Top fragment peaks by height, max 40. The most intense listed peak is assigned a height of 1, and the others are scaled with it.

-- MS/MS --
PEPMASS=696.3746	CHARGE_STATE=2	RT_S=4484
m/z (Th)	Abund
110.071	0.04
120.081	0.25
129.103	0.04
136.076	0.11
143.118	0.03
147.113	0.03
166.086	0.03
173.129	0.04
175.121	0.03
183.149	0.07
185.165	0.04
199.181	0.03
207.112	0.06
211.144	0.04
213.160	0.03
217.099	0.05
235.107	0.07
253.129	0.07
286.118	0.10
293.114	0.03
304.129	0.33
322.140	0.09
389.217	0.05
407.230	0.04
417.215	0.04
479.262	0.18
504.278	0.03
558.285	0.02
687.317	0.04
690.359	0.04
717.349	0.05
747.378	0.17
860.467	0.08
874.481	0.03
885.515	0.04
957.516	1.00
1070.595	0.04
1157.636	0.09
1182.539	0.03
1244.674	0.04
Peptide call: FSSLPLGWETVR 90%
Modifications: none | Calculated monoisotopic mass: 1390.7245 Da | Measured neutral mass: 1390.735 Da
Interpreted peaks:
120.08	imm(F)
175.12	y1
183.15	internal LP-28
207.11	a2
211.14	internal LP
217.10	b2-18
235.11	b2
304.13	b3-18
322.14	b3
417.22	b4-18
479.26	y8(2+)
504.28	y4
690.36	y5
747.38	y6
860.47	y7
957.52	y8
1070.60	y9
1157.64	y10
1244.67	y11

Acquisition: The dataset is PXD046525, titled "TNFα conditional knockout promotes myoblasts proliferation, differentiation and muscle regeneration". Species of origin: Mus musculus. Sample conditions: material: primary myoblasts; genotype: floxed control (Tnf flox); time: 2 days differentiation; extract: cytoplasmic protein fraction. Enzyme used for proteolysis: trypsin. Spectra were recorded on Orbitrap Exploris 480 using HCD fragmentation.